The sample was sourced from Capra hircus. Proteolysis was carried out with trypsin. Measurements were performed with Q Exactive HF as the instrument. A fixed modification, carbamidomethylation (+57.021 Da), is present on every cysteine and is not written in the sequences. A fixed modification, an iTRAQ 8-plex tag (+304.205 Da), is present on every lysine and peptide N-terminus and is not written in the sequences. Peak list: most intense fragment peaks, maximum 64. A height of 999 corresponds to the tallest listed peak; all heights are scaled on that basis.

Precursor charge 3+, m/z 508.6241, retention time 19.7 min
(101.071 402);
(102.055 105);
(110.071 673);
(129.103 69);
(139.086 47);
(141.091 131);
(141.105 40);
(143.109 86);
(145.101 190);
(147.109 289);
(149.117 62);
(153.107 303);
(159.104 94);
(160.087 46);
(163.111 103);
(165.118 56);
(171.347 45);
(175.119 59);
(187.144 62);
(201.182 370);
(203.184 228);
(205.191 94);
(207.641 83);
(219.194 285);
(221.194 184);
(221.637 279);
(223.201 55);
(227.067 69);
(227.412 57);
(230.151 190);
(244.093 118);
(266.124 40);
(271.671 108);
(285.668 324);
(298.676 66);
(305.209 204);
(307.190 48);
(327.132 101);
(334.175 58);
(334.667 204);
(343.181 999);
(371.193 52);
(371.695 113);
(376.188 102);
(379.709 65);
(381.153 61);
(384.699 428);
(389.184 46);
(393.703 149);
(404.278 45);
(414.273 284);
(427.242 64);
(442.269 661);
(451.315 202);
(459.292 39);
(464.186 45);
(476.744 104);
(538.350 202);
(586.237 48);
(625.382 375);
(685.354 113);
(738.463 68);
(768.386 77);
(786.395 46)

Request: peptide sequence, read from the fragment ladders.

Neutral mass 1522.850 Da (precursor m/z 508.6241, 3+).

y ladder from the C-terminus, baseline water + proton = 19.018:
y1 451.315: +432.297 = K(+304.21)
y2 538.350: +87.035 = S
y3 625.382: +87.032 = S
y4 738.463: +113.081 = L/I
Final y -> MH+: 785.39 = an unassigned stretch

Reading the b ions from the N-terminus, with a proton (1.007) as the start:
b1 442.269: +441.262 = H with the terminal +304.21
b3 685.354: +243.085 = a gap that fits D + Q, or E + N, or G + W (order open)
b4 786.395: +101.041 = T

Putting the steps together: H[gap 243.085]TLSSK. This is not a full sequence. Leu and Ile weigh the same, so both are written L.

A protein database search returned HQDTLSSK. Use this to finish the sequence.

QD weighs 243.086, for the gap of 243.085.
Peptide mass: 1522.856 Da (calculated).

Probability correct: 0.99
Ions assigned: b3++ (343.181), imm(H) (110.071), b1 (442.269), b4-H2O++ (384.699), imm(Q) (101.071), y3 (625.382), b2++ (285.668), a1 (414.273), b1++ (221.637), cleaved tag (305.209), b3-NH3++ (334.667), y1 (451.315), y2 (538.350), b4++ (393.703), int(QD) (244.093), b3 (685.354), b4-H2O (768.386), y4 (738.463), b3-H2O++ (334.175), b4 (786.395)